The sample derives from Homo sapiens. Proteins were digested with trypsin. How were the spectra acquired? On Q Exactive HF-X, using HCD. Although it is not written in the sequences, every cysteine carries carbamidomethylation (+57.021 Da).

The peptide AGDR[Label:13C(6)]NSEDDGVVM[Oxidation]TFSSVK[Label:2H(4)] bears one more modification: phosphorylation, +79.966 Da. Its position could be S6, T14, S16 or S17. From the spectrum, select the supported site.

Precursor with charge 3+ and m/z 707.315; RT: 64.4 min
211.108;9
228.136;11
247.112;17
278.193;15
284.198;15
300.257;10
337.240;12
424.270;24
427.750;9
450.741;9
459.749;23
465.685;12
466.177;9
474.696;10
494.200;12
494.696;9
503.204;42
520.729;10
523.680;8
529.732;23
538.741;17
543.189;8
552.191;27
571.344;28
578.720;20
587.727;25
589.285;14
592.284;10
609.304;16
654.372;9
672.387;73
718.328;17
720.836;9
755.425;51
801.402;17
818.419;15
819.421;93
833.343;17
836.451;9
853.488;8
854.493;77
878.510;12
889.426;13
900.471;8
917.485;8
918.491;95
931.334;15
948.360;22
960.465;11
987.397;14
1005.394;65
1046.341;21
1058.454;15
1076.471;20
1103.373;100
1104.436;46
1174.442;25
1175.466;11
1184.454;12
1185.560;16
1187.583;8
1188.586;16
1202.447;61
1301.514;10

y7 at 819.421, y8 at 918.491 and b10 at 1103.373 will fit S6 but will not fit T14. The ion evidence from y7 at 819.421, y8 at 918.491 and b10 at 1103.373 matches a modified S6 and not a modification on S16. Putting the modification on S6 matches y7 at 819.421, y8 at 918.491 and b10 at 1103.373; putting it on S17 does not. The modification is located at S6, i.e. AGDR[Label:13C(6)]NS[Phospho]EDDGVVM[Oxidation]TFSSVK[Label:2H(4)].

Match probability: 0.99
What each peak is:
y3 337.240
y4 424.270
y5 571.344
y6 672.387
y7 819.421
y8 918.491
y8²⁺ 459.749
b8 931.334
b9 1046.341
b9²⁺ 523.680
b10 1103.373
b10²⁺ 552.191
b11 1202.447
b12 1301.514
y6-H2O 654.372
y7-CH4SO 755.425
y7-H2O 801.402
y8-CH4SO 854.493
y8-H2O 900.471
y8-CH4SO²⁺ 427.750
y8-H2O²⁺ 450.741
b6-H3PO4 589.285
b7-H3PO4 718.328
b8-H3PO4 833.343
b9-H3PO4²⁺ 474.696
b10-H3PO4 1005.394
b10-H3PO4²⁺ 503.204
b10-H2O²⁺ 543.189
a11 1174.442
internal VM[Oxidation] 247.112